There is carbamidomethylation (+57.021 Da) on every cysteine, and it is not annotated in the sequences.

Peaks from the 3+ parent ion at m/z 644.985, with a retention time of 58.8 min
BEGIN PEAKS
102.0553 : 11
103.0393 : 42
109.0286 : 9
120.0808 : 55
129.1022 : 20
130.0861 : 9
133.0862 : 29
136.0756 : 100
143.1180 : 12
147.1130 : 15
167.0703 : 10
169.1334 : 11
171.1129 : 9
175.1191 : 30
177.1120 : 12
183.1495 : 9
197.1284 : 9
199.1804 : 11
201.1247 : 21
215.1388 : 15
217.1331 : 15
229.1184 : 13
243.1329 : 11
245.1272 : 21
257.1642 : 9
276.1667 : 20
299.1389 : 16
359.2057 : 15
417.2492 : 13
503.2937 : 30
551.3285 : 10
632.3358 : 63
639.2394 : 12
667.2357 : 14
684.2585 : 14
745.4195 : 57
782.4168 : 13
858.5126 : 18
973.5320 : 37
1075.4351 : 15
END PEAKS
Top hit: YYGGNEYIDIIENLTR (99%)
Measured neutral mass: 1931.933 Da
Peak identities:
m/z 136.0756: imm(Y)
m/z 632.3358: y(5)
m/z 745.4195: y(6)
m/z 973.5320: y(8)
m/z 175.1191: y(1)
m/z 503.2937: y(4)
m/z 201.1247: int ID-CO
m/z 276.1667: y(2)
m/z 858.5126: y(7)
m/z 299.1389: a(2)
m/z 215.1388: int LT
m/z 1075.4351: b(9)
m/z 684.2585: b(6)
m/z 667.2357: b(6)-NH3
m/z 229.1184: int ID
m/z 243.1329: int IE
m/z 102.0553: imm(E)
m/z 197.1284: int LT-H2O

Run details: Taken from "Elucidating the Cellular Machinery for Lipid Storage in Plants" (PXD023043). Sample source (organism): Nicotiana benthamiana. Leaf lysate GFP-Trap affinity capture, SDS elution, stacking-gel concentration, reduction/alkylation, in-gel trypsin digestion; nanoLC (EASY-nLC 1000, PepMap C18) MS/MS on Q Exactive. The sample: material: leaf GFP affinity capture eluate; extract: GFP-Trap pull-down, in-gel trypsin digest. Protein digestion was performed with trypsin. Spectra from Q Exactive.